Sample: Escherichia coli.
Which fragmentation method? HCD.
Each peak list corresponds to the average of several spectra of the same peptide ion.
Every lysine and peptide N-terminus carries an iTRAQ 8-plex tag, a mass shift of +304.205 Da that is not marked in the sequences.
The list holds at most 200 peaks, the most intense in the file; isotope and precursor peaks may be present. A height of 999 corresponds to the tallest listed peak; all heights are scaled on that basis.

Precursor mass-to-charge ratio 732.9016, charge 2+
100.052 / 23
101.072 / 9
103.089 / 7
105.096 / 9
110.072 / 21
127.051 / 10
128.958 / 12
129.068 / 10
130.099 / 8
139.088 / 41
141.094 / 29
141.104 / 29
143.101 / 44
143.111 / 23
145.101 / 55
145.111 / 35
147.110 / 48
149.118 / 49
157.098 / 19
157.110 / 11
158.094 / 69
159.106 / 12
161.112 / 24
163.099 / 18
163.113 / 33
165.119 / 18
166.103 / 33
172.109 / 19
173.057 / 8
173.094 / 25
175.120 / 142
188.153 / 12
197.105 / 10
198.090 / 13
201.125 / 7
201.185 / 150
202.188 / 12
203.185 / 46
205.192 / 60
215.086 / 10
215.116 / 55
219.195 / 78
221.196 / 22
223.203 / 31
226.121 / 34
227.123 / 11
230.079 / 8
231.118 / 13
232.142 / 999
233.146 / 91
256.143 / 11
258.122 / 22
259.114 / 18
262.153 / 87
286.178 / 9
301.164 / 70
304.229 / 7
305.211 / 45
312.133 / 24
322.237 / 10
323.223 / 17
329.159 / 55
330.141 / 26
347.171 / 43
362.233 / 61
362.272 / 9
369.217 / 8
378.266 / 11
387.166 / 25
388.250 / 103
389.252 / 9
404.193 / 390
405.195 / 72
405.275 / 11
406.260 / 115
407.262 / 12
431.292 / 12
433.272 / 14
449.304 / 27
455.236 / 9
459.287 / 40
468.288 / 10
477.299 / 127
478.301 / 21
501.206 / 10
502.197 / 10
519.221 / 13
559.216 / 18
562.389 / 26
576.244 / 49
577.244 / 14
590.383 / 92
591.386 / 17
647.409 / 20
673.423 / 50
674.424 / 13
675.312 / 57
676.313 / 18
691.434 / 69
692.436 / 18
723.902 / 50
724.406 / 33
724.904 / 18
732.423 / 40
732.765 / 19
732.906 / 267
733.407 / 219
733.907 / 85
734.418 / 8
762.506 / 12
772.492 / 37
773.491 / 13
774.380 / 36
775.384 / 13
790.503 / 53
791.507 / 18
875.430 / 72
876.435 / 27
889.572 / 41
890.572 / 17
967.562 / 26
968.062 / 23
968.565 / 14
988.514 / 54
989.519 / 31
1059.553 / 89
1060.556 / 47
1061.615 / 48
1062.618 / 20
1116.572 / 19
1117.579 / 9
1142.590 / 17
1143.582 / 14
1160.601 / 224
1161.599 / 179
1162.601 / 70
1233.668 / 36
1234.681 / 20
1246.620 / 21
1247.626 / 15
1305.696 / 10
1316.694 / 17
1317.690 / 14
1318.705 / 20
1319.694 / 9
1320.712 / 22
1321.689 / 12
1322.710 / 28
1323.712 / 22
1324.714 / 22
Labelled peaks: 175.120 -> y1, 232.142 -> y2, 347.171 -> y3, 404.193 -> y4, 519.221 -> y5, 576.244 -> y6, 675.312 -> y7, 774.380 -> y8, 875.430 -> y9, 988.514 -> y10, 1059.553 -> y11, 406.260 -> b1, 477.299 -> b2, 590.383 -> b3, 691.434 -> b4, 790.503 -> b5, 889.572 -> b6, 1061.615 -> b8, 1233.668 -> b10, 157.110 -> y1-H2O, 158.094 -> y1-NH3, 215.116 -> y2-NH3, 329.159 -> y3-H2O, 330.141 -> y3-NH3, 387.166 -> y4-NH3, 501.206 -> y5-H2O, 502.197 -> y5-NH3, 559.216 -> y6-NH3, 459.287 -> b2-H2O, 673.423 -> b4-H2O, 772.492 -> b5-H2O, 378.266 -> a1, 449.304 -> a2, 562.389 -> a3, 762.506 -> a5, 723.902 -> precursor-H2O^2+, 732.906 -> precursor^2+, 157.098 -> internal-VG, 173.057 -> internal-GD, 201.125 -> internal-TV, 230.079 -> internal-GDG, 286.178 -> internal-ALT, 305.211 -> whole tag, 233.146 -> y2 isotope, 405.195 -> y4 isotope, 407.262 -> b1 isotope, 478.301 -> b2 isotope, 577.244 -> y6 isotope, 591.386 -> b3 isotope, 674.424 -> b4-H2O isotope, 676.313 -> y7 isotope, 692.436 -> b4 isotope, 724.406 -> precursor-H2O^2+ isotope, 724.904 -> precursor-H2O^2+ 2nd isotope, 733.407 -> precursor^2+ isotope, 733.907 -> precursor^2+ 2nd isotope, 734.418 -> precursor^2+ 3rd isotope, 773.491 -> b5-H2O isotope, 775.384 -> y8 isotope, 791.507 -> b5 isotope, 876.435 -> y9 isotope, 890.572 -> b6 isotope, 989.519 -> y10 isotope, 1060.556 -> y11 isotope, 1062.618 -> b8 isotope, 1234.681 -> b10 isotope
Suggested sequence: TALTVVGDGN[+0.9840]GR 0.99
Molecular formula: C54[13C]7H105N18[15N]O22 | Calculated mass: 1463.7887 Da | Matched intensity: 63% | Protein match: Small ribosomal subunit protein uS5 (rpsE, P0A7W1) | Residues: 34-45 | Order not shown by the fragments: none